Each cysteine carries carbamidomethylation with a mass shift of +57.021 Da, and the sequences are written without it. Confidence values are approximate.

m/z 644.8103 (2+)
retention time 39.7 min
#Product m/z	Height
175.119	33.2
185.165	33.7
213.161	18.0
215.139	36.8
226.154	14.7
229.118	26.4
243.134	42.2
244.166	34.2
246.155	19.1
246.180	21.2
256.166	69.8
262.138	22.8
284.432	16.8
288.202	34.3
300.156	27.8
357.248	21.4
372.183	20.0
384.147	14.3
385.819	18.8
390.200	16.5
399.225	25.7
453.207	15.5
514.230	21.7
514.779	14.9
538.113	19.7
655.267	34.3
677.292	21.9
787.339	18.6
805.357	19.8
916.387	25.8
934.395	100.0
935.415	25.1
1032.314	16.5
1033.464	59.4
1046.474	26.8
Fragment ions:
y2	262.138
y4	514.230
y5	677.292
y6	805.357
y7	934.395
y8	1033.464
b3	256.166
y6-H2O	787.339
y7-H2O	916.387
Sequence: AALVEQYHDDK - 99%
Mods: none
Precursor mass error: -2.7 ppm
Intensity explained: 36%
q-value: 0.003
Protein's organism: Aquifex aeolicus
Order not shown by the fragments: A1-L3, H8-D9, D10-K11

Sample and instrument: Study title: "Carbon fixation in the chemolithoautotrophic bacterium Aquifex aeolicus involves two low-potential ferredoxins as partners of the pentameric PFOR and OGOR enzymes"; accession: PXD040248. The analysed material came from Aquifex aeolicus. The sample: strain: VF5; material: cells; medium: SME mineral medium with thiosulfate under H2/CO2; time: late exponential phase; extract: total protein extract (5% SDS), S-Trap digestion. The peptides come from proteins digested with trypsin. The fragmentation method was HCD, and the measurements were made on Q Exactive.